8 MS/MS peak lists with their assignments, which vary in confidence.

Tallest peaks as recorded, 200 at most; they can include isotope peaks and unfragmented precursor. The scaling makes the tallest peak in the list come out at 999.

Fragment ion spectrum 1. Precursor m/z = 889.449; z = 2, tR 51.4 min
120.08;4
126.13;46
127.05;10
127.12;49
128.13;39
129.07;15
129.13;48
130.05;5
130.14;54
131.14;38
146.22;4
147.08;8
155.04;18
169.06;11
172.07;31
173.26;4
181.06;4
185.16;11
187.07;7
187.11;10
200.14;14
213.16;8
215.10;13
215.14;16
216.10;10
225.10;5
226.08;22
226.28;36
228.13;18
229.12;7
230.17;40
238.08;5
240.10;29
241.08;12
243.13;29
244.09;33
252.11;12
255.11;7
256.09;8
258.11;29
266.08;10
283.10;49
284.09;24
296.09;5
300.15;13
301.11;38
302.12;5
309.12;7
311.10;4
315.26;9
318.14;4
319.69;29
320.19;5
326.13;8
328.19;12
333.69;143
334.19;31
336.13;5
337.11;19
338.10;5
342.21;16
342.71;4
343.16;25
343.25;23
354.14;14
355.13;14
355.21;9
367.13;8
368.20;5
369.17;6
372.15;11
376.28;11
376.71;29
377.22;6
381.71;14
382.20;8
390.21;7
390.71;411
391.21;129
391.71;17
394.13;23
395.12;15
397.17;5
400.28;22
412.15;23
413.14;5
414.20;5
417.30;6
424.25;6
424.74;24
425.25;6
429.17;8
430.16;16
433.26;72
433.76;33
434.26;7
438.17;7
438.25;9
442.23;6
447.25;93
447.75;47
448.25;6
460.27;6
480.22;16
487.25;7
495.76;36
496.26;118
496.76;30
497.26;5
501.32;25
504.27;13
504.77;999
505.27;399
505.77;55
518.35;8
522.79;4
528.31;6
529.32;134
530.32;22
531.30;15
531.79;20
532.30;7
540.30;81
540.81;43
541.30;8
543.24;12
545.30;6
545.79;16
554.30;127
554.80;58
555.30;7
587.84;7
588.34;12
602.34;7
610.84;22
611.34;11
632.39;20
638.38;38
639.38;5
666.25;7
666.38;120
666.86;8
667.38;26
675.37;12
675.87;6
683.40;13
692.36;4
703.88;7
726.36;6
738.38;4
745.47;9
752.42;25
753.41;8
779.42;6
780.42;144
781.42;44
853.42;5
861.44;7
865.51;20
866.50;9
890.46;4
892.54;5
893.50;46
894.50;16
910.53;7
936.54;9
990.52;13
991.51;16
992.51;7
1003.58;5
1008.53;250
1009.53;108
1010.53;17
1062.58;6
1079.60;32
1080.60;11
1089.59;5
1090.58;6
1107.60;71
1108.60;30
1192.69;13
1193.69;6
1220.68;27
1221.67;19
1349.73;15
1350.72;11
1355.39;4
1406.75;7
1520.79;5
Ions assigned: none made
Leading candidate: no confident match
Precursor neutral mass: 1776.883 Da

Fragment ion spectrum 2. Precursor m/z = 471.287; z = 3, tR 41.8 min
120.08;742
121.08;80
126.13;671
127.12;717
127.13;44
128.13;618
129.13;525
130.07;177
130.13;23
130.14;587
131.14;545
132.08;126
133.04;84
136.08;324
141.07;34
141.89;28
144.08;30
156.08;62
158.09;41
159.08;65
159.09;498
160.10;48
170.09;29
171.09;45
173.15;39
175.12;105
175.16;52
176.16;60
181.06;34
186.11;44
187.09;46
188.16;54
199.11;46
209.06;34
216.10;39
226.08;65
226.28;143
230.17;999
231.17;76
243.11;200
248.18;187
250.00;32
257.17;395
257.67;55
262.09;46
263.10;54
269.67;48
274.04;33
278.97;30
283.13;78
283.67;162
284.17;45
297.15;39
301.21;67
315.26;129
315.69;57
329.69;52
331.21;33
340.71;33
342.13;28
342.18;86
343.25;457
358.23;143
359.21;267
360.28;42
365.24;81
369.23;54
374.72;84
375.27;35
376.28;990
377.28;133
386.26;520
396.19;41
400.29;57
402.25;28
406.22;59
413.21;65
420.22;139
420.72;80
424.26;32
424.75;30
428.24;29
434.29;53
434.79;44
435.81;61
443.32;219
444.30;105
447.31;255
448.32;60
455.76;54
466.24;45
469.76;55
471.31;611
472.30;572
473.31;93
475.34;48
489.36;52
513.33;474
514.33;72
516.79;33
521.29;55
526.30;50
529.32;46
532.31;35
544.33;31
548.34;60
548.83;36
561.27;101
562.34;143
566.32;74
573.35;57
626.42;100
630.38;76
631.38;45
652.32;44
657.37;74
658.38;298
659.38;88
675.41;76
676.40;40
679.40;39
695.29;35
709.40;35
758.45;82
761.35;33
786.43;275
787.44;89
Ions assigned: 376.28 is y1+ +K[+229.1629], 513.33 is y2+ +H, 257.17 is y2++, 626.42 is y3+ +I, 359.21 is b1+ +[+229.1629]-E, 658.38 is b3+ +LW, 786.43 is b4+ +Q, 369.23 is y4-NH3++, 331.21 is a1+, 444.30 is a2+, 630.38 is a3+, 159.09 is immonium W, 230.17 is intact tag, 126.13 is reporter, 127.12 is reporter, 127.13 is reporter, 128.13 is reporter, 129.13 is reporter, 130.13 is reporter, 130.14 is reporter, 131.14 is reporter, 160.10 is immonium W M+1, 231.17 is intact tag M+1, 257.67 is y2++ M+1, 377.28 is y1+ M+1, 631.38 is a3+ M+1, 659.38 is b3+ M+1, 787.44 is b4+ M+1
Leading candidate: [+229.1629]-ELWQIHK[+229.1629]
Match probability: 0.45
Precursor neutral mass: 1410.839 Da

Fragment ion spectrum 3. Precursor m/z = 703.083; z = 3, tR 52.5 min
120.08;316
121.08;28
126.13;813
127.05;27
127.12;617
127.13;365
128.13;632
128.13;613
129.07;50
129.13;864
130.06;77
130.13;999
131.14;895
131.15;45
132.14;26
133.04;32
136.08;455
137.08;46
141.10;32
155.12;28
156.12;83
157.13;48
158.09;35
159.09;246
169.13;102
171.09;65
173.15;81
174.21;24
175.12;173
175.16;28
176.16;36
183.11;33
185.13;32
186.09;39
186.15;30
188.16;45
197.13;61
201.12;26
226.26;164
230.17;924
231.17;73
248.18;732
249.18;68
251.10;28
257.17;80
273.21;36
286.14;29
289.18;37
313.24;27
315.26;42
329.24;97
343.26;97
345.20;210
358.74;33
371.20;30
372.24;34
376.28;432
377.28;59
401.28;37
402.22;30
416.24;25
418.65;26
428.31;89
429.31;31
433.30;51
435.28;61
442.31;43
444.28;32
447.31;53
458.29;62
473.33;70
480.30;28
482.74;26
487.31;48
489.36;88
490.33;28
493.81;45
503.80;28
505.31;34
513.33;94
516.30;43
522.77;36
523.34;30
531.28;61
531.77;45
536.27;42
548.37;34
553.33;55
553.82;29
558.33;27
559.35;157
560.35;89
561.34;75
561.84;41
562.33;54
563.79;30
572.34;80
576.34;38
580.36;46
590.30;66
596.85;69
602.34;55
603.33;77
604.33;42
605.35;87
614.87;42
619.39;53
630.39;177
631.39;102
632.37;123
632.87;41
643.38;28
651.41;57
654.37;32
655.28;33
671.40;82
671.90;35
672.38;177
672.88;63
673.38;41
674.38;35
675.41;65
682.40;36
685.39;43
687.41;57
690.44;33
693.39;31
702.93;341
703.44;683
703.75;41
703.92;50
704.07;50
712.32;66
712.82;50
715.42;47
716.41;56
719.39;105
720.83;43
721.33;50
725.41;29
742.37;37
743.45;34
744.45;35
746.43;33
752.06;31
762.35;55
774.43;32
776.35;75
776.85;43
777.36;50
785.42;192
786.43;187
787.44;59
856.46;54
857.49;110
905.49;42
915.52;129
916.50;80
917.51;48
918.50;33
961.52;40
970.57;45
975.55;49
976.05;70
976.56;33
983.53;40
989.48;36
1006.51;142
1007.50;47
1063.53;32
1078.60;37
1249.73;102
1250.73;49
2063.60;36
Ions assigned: 376.28 is y1+ +K[+229.1629], 523.34 is y2+ +F, 580.36 is y3+ +G, 651.41 is y4+ +A, 596.85 is y9++, 358.74 is b2++ +[+229.1629]-EK[+229.1629], 458.29 is b4++ +AQ, 493.81 is b5++ +A, 614.87 is b7++ +LE, 672.38 is b8++ +D, 857.49 is b12-H2O++, 120.08 is immonium F, 230.17 is intact tag, 126.13 is reporter, 127.12 is reporter, 127.13 is reporter, 128.13 is reporter, 128.13 is reporter, 129.13 is reporter, 130.13 is reporter, 131.14 is reporter, 131.15 is reporter, 121.08 is immonium F M+1, 132.14 is reporter M+1, 231.17 is intact tag M+1, 377.28 is y1+ M+1, 672.88 is b8++ M+1, 673.38 is b8++ M+2
Leading candidate: [+229.1629]-EK[+229.1629]AQALEDLAGFK[+229.1629]
Match probability: 0.70
Precursor neutral mass: 2106.227 Da

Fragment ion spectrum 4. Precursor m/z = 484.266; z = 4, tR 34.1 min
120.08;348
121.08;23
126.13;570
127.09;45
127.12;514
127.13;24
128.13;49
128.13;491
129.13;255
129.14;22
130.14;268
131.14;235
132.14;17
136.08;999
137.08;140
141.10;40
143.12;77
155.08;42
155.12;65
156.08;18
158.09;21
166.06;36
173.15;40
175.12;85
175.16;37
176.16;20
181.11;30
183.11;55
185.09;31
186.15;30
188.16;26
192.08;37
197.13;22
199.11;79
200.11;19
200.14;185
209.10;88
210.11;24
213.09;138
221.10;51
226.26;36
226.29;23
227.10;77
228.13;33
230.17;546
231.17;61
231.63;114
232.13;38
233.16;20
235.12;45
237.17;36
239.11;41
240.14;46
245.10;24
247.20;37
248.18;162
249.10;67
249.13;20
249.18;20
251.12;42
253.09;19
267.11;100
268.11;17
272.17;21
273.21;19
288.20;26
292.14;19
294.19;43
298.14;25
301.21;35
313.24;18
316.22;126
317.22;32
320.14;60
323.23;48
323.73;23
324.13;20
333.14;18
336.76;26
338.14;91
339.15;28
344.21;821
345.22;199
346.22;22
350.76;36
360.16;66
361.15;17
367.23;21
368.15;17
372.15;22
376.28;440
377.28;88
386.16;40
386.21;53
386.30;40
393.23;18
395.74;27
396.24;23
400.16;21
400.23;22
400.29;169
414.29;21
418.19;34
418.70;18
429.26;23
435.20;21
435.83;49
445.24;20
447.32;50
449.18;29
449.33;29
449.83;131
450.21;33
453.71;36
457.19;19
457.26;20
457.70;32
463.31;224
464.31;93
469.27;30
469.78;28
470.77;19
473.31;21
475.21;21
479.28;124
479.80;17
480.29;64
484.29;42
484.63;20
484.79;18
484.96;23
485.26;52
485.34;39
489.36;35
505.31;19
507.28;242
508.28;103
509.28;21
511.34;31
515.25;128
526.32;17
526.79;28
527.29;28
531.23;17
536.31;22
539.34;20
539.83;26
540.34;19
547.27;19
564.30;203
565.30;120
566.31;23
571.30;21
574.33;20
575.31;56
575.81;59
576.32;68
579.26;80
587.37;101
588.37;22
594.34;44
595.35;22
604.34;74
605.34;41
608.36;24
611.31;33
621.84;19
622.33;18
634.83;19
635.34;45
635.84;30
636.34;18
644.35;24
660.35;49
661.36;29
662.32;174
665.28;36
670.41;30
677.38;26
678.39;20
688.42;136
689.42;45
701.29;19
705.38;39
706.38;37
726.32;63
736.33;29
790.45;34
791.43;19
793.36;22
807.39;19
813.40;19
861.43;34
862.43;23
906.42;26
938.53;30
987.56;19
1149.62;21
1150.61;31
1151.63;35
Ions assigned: none made
Leading candidate: not identified
Precursor neutral mass: 1933.035 Da

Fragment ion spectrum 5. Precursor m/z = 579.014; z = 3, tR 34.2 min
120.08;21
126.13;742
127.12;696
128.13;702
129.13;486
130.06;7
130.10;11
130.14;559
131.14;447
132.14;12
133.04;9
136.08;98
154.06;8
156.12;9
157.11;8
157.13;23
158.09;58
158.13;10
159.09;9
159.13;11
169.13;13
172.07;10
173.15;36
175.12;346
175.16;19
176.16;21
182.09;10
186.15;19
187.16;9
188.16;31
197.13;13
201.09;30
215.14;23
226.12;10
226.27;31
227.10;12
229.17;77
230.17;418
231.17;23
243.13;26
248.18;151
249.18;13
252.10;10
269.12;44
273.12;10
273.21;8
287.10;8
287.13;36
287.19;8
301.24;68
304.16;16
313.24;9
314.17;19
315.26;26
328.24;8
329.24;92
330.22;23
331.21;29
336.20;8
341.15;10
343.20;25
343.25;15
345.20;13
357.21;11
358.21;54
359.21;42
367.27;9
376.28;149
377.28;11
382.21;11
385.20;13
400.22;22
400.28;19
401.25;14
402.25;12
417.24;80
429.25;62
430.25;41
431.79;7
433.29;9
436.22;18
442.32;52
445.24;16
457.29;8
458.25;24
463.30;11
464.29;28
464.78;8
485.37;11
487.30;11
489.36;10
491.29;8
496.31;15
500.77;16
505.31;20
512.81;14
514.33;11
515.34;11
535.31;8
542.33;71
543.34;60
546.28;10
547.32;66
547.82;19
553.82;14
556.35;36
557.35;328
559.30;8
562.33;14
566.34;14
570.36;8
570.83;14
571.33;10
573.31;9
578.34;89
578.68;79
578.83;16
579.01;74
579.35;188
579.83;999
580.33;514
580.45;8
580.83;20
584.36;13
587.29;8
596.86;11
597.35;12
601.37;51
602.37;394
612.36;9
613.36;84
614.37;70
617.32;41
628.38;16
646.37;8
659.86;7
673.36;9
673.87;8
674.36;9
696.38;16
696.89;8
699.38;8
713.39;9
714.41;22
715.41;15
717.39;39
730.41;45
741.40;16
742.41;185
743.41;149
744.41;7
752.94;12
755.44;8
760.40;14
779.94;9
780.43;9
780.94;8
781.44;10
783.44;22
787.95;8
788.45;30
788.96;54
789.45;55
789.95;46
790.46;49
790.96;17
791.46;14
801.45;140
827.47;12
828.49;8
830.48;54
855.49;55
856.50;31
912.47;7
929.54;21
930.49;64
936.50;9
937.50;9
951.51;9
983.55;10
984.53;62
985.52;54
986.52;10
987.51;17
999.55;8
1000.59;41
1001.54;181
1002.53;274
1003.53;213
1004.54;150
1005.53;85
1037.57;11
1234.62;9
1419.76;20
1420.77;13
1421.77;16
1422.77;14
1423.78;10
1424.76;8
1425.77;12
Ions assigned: none made
Leading candidate: no confident match
Precursor neutral mass: 1734.020 Da

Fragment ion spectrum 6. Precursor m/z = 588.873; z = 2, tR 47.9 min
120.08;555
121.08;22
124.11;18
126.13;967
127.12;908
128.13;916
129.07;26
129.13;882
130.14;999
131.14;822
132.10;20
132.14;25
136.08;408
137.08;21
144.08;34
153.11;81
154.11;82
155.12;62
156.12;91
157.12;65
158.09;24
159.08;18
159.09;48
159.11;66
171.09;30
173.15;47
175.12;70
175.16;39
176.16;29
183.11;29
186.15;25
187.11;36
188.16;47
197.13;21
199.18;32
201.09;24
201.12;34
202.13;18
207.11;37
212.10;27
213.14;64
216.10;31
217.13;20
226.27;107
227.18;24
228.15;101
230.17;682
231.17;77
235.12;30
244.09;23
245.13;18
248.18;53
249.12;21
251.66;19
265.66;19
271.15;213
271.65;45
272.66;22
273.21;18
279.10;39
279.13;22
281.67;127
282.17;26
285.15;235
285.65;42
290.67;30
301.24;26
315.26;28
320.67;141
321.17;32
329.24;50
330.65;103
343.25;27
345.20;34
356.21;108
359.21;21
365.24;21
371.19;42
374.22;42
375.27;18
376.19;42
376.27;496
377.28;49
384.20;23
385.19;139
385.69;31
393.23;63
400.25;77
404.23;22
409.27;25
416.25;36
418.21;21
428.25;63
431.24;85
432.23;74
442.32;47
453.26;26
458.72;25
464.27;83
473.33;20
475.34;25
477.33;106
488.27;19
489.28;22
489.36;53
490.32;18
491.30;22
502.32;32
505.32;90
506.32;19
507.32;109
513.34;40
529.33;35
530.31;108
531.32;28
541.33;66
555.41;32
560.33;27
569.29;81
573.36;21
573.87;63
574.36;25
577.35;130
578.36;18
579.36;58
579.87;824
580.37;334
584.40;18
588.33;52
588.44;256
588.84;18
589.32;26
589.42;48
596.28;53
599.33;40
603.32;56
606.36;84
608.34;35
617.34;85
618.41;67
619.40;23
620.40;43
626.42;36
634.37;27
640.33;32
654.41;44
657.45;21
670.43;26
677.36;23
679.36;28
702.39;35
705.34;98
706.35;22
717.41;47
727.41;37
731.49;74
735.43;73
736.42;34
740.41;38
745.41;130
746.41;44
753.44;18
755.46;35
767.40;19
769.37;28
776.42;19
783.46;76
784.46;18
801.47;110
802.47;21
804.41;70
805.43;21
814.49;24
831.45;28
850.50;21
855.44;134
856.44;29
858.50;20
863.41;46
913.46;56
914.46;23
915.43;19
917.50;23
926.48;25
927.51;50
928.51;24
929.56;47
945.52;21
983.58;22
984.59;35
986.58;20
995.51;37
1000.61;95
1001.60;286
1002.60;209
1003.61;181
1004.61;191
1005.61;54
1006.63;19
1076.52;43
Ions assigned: none made
Leading candidate: unassigned
Precursor neutral mass: 1175.731 Da

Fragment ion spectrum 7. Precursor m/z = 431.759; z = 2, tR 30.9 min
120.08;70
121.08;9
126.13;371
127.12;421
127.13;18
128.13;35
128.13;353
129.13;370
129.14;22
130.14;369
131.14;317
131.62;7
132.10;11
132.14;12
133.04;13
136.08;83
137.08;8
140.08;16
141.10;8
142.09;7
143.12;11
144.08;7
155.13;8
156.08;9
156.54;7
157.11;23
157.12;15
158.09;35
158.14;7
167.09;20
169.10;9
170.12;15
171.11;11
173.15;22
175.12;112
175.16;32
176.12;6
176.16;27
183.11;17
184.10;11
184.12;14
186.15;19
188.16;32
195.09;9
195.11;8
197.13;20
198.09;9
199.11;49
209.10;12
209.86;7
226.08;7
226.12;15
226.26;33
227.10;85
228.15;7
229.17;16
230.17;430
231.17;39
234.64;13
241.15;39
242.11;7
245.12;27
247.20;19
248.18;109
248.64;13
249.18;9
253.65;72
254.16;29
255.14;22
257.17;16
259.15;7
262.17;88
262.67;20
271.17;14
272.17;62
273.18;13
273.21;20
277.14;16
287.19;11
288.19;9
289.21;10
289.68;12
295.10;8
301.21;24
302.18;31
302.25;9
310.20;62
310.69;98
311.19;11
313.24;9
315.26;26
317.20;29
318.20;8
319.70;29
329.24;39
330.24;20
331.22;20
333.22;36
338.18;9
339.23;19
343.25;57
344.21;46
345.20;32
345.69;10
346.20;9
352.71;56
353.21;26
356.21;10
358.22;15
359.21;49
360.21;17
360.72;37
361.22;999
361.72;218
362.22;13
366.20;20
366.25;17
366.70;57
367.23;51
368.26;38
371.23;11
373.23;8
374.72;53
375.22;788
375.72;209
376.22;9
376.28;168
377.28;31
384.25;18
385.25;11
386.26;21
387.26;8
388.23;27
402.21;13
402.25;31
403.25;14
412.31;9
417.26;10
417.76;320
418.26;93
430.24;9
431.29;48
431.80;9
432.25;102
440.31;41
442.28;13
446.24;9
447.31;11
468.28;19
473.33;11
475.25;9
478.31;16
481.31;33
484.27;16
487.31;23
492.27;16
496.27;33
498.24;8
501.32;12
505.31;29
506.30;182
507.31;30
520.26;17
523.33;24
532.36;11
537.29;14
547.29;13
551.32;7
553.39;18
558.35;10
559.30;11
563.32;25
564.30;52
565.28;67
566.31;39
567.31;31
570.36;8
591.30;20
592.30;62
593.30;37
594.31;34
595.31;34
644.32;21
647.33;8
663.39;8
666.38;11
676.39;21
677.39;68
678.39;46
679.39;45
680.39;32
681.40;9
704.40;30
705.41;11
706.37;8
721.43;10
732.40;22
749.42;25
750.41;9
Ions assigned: none made
Leading candidate: unassigned
Precursor neutral mass: 861.503 Da

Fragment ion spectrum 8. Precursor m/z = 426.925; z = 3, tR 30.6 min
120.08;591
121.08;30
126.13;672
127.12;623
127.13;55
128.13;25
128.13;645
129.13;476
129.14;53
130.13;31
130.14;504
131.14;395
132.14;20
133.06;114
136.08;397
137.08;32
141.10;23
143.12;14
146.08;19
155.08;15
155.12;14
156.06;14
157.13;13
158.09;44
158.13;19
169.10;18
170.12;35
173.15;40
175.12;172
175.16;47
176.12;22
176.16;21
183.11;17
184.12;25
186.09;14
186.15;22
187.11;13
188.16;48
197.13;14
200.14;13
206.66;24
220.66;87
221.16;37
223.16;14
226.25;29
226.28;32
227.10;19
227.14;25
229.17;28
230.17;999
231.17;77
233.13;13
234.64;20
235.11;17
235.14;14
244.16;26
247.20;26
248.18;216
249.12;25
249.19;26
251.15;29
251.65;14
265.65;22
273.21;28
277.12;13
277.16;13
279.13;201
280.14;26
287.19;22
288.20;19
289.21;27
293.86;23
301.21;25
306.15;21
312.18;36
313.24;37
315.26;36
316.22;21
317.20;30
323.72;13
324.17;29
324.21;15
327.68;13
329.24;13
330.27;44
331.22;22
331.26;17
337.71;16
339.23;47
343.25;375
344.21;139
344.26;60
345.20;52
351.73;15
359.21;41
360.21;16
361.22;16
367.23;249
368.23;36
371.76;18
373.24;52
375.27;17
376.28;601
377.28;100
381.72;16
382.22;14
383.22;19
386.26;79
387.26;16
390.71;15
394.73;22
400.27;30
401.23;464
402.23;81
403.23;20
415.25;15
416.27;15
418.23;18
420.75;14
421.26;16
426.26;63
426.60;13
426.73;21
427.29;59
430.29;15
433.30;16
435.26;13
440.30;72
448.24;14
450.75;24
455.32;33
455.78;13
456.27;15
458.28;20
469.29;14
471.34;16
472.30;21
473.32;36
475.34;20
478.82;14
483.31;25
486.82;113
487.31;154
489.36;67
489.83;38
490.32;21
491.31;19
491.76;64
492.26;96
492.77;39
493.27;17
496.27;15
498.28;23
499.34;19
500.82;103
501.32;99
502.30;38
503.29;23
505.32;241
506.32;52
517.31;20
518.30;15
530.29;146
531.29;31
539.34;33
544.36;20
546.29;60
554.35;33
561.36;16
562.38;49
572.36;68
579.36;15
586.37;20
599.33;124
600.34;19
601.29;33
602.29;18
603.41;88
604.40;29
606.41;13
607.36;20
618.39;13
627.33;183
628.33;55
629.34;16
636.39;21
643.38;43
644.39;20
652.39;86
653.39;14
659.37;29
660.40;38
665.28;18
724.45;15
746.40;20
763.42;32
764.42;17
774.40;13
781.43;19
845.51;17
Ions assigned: none made
Leading candidate: no reliable match
Precursor neutral mass: 1277.753 Da

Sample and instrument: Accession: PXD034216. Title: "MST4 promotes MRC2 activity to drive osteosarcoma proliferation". Sample organism: Homo sapiens. Sample details: strain: SaOS-2; material: osteosarcoma cells; tmt mix: MST4 overexpression and empty vector control, three replicates each. Digested with trypsin. Run on Orbitrap Fusion, fragmented with HCD.